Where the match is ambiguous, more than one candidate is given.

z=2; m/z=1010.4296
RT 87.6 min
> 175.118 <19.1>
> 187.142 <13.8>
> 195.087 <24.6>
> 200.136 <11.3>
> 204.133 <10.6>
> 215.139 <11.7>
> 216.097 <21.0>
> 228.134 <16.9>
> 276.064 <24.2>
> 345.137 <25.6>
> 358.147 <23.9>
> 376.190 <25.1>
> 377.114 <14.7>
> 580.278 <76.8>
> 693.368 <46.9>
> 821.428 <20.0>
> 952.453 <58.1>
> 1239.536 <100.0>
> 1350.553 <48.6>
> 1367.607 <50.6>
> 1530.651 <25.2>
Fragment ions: y11+ = 1239.536, y5+ = 580.278, y8+ = 952.453, y12+ = 1367.607, y12-NH3+ = 1350.553, y6+ = 693.368, y13+ = 1530.651, y3+ = 376.190, C(+57.02)D internal = 276.064, y7+ = 821.428, y1+ = 175.118, a2+ = 187.142, b2+ = 215.139
Putative peptide: LTC(+57.02)DYQGDDMQIGFNSR (confidence 0.99)
Matched intensity: 78%
Observed mass: 2018.845 Da
Order not shown by the fragments: L1-T2, C3-D4, G7-D9, G13-F14, N15-S16

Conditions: Protease for the digest: trypsin. Spectrometer: Q Exactive.